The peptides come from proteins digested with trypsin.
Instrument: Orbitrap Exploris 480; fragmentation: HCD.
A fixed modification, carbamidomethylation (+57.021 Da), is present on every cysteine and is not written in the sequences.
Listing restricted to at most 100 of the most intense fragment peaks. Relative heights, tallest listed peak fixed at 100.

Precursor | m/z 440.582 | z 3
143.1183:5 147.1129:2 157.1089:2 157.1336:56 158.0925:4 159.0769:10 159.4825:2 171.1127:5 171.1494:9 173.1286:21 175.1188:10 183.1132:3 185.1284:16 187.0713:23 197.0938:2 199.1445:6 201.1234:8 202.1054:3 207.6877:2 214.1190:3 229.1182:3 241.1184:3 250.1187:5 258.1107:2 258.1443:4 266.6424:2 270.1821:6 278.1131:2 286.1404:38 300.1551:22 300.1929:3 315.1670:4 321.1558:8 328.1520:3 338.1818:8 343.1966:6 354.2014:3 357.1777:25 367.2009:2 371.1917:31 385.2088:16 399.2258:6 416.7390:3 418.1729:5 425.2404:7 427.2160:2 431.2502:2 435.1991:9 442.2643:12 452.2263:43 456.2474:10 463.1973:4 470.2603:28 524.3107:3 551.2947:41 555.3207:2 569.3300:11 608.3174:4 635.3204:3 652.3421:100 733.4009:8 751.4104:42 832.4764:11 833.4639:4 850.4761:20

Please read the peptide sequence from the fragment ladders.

With a charge of 3+, the precursor at m/z 440.582 amounts to 1318.724 Da as a neutral molecule.

Start at 19.018 (water plus a proton) and follow the y series from the C-terminus:
y1 175.1188: +156.1010 = R
y2 338.1818: +163.0630 = Y
y3 452.2263: +114.0445 = N
y4 551.2947: +99.0684 = V
y5 652.3421: +101.0474 = T
y6 751.4104: +99.0683 = V
y7 850.4761: +99.0657 = V
Subtract the last y ion from the whole peptide (MH+): 469.26 = an unresolved gap

b-ion ladder, read starting at the N-terminus, from a single proton (1.007):
b2 185.1284: +184.1211 = a gap consistent with A + L/I
b3 300.1551: +115.0267 = D
b4 371.1917: +71.0366 = A
b5 470.2603: +99.0686 = V
b6 569.3300: +99.0697 = V

These singly charged ions give only part of the sequence: <184.1211>DAVVVTVNYR.

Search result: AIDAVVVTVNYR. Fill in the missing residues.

Gap 184.1211 -> AI (184.121)
Peptide mass: 1318.725 Da (calculated).

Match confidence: 95%
Fragment matches: {"652.34": "y5", "157.13": "a2", "452.23": "y3", "751.41": "y6", "551.29": "y4", "286.14": "DAV internal", "371.19": "b4", "470.26": "b5", "187.07": "DA internal", "300.16": "b3", "173.13": "VT-CO internal", "850.48": "y7", "185.13": "b2", "385.21": "DAVV internal", "442.26": "a5", "569.33": "b6", "175.12": "y1", "159.08": "DA-CO internal", "171.15": "VV-CO internal", "435.20": "y3-NH3", "201.12": "VT internal", "338.18": "y2", "733.40": "y6-H2O", "321.16": "y2-NH3", "343.20": "a4", "399.23": "IDAV internal", "199.14": "VV internal", "270.18": "AVV internal", "250.12": "NY-CO internal", "143.12": "AV-CO internal", "171.11": "AV internal", "158.09": "y1-NH3", "315.17": "TVN internal", "635.32": "y5-NH3", "229.12": "ID internal", "214.12": "VN internal", "183.11": "VT-H2O internal", "300.19": "VVT internal", "416.74": "y7-H2O(2+)", "367.20": "y6-H2O(2+)", "157.11": "y1-H2O", "278.11": "NY internal"}